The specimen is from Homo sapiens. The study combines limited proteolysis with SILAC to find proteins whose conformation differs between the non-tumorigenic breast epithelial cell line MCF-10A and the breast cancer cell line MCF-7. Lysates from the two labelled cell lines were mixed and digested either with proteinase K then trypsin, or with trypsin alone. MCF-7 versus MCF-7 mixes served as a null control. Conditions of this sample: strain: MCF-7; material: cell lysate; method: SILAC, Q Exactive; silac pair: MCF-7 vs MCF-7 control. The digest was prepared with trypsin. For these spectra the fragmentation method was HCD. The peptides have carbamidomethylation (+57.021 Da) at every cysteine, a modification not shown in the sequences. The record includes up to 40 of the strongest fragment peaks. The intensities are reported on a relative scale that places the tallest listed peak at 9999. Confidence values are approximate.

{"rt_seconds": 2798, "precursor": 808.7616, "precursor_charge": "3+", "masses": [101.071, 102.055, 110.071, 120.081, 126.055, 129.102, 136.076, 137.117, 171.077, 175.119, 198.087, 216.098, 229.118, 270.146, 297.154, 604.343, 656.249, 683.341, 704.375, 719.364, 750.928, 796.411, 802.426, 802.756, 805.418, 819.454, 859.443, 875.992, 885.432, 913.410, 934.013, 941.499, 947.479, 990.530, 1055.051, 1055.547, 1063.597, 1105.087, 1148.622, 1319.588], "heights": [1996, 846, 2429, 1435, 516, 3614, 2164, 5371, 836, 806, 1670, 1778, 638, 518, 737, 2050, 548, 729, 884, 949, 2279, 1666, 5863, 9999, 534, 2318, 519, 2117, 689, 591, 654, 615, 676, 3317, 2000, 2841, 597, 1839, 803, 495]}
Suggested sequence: QSVENDIHGLRKVIDDTNITR via the M+1 peak (probable)
Modifications: none
Monoisotopic mass: 2422.2564 Da
Cleavages seen: 10 of 20
From protein: Keratin, type I cytoskeletal 18 (KRT18, P05783)
Location: 176-196
Species: Homo sapiens
Neutral mass: 2423.263 Da (M+1 peak)
Order not fixed by the main ion series: Q1-S2, N5-D6, G9-V13, I14-D15, T17-T20
Peak labels: [(101.07, "a1"), (102.06, "E immonium"), (110.07, "H immonium"), (175.12, "y1"), (198.09, "b2-H2O"), (216.10, "b2"), (229.12, "VE internal"), (297.15, "b3-H2O"), (604.34, "y5"), (656.25, "b6-NH3"), (719.36, "y6"), (750.93, "y13++"), (802.43, "precursor-H2O+++"), (802.76, "precursor-NH3+++"), (819.45, "y14++"), (875.99, "y15++"), (947.48, "y8"), (990.53, "y17++"), (1055.05, "y18++"), (1055.55, "y18++ M+1")]